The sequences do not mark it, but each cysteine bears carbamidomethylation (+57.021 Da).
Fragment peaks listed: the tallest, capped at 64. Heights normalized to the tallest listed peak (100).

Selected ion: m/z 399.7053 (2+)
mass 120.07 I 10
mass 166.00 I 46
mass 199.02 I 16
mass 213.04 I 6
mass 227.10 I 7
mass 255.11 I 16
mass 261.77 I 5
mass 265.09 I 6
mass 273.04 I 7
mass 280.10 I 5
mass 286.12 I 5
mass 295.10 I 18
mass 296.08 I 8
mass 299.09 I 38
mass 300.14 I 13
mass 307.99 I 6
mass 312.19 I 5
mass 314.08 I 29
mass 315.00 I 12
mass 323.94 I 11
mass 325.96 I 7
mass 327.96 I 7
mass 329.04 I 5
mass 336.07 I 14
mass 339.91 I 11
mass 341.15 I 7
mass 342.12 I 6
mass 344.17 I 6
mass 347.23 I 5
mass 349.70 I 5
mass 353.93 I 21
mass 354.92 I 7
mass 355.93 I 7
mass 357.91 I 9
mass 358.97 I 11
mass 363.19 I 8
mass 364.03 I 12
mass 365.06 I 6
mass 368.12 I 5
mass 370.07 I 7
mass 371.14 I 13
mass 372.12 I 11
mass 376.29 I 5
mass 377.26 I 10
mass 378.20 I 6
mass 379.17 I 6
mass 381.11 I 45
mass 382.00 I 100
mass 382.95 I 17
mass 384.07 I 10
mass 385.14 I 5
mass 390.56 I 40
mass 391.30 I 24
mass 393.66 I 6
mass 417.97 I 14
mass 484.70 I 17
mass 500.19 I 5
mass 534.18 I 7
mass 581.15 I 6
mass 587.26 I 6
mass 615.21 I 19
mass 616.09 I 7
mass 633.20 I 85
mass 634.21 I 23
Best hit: SVEFAVF
Reliability: 75%
Measured neutral mass: 797.396 Da
Identified fragments: 120.07: Imm-F; 166.00: y1; 265.09: y2; 336.07: y3; 390.56: p-H2O++; 534.18: b5; 615.21: b6-H2O; 616.09: b6-H2O M+1; 633.20: b6; 634.21: b6 M+1

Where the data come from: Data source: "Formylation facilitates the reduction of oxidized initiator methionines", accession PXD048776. Origin (species): Escherichia coli. Experimental condition: method: C18 nanoLC, Orbitrap Fusion Lumos, positive mode, DDA CID. Protein digestion was performed with trypsin. Spectra were acquired by CID fragmentation. Fragment m/z values are accurate only to about 0.5.